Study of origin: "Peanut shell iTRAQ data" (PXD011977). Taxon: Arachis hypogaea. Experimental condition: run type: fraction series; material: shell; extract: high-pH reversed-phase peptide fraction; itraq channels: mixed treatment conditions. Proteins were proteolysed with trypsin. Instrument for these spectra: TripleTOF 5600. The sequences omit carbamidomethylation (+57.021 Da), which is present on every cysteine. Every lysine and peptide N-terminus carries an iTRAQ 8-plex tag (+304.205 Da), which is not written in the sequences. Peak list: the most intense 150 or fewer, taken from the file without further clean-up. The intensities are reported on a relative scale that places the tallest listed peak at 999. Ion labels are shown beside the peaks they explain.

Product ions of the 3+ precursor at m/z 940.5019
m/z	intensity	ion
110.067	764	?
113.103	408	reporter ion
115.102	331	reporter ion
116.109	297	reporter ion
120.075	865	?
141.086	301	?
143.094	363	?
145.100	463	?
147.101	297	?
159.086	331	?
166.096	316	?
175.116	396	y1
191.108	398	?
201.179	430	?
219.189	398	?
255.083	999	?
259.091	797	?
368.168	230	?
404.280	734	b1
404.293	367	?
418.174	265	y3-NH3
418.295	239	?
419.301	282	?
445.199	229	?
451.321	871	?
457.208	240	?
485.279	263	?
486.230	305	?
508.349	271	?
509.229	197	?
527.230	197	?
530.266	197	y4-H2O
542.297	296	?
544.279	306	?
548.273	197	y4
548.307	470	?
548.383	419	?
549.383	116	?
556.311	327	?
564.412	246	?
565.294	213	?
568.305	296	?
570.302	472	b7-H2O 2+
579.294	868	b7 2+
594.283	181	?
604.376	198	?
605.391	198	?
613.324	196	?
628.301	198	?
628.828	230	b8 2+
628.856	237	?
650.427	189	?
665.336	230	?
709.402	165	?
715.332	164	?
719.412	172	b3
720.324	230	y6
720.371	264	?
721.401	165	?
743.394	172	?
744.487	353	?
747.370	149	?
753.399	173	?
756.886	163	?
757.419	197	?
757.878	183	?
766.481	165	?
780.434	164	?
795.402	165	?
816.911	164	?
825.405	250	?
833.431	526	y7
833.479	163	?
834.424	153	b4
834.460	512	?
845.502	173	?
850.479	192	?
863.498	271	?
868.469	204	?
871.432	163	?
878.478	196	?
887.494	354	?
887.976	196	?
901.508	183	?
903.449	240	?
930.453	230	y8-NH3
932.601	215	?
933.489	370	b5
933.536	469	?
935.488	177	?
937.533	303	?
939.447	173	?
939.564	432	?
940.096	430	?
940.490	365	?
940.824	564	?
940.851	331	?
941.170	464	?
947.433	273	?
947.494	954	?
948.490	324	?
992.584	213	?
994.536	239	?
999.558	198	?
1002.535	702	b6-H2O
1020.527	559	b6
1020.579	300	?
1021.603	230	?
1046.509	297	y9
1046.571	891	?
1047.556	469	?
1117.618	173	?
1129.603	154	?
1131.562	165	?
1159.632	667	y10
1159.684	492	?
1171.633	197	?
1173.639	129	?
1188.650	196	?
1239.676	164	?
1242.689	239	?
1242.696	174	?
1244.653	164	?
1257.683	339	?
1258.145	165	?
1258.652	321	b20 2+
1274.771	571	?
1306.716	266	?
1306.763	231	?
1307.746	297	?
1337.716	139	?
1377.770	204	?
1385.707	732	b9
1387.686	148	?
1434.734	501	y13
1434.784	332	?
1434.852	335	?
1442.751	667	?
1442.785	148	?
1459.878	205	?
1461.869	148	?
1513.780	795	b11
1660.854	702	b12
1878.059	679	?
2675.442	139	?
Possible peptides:
#1 VWEDVSHVEGAFIVNIGDLMER (99%)
Modifications: only the fixed ones | Formula: C119[13C]7H195N32[15N]O38S | Error: +20.3 ppm | Protein match: Fe2OG dioxygenase domain-containing protein (Ahy_A01g002921, A0A445ERT9) | Residues: 217-238